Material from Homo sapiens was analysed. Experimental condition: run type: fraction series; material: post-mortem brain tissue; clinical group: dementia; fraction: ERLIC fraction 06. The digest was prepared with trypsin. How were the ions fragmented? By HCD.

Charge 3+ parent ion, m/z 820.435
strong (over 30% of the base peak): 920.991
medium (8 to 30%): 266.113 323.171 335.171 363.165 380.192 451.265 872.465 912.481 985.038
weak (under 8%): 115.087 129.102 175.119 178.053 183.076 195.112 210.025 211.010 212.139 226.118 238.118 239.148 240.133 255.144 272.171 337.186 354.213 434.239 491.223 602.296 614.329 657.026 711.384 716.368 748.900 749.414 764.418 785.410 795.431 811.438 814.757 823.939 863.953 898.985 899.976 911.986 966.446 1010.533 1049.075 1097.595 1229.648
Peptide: [Gln->pyro-Glu]-QGPPQKPPGPAGPTRQASQAGPVPR
Confidence: confident
Also possible: n/a
PTMs: cyclisation to pyroglutamate on the N-terminus
Calculated mass: 2458.2829 Da
Bond coverage: 13 of 24
Source protein: Synapsin-1 (SYN1, P17600)
Precursor neutral mass: 2458.283 Da
Stretches of unproven order: Q1-G2, P10-A11, G12-R15, Q16-A17, S18-V23
Fragment ions: y1 = 175.119, y2 = 272.171, y8 = 811.438, y10 = 1010.533, y14++ = 711.384, y16++ = 795.431, y17++ = 823.939, y18++ = 872.465, y19++ = 920.991, y20++ = 985.038, y21++ = 1049.075, y22++ = 1097.595, y23+++ = 764.418, b3 = 266.113, b4 = 363.165, b5 = 491.223, b7 = 716.368, y2-NH3 = 255.144, y3-NH3 = 354.213, y4-NH3 = 451.265, y18-NH3++ = 863.953, y19-H2O++ = 911.986, y19-NH3++ = 912.481, b6-NH3 = 602.296, a3 = 238.118, a4 = 335.171, precursor-NH3+++ = 814.757, internal PP = 195.112, internal PQ = 226.118, internal PPQ = 323.171, internal GPPQ = 380.192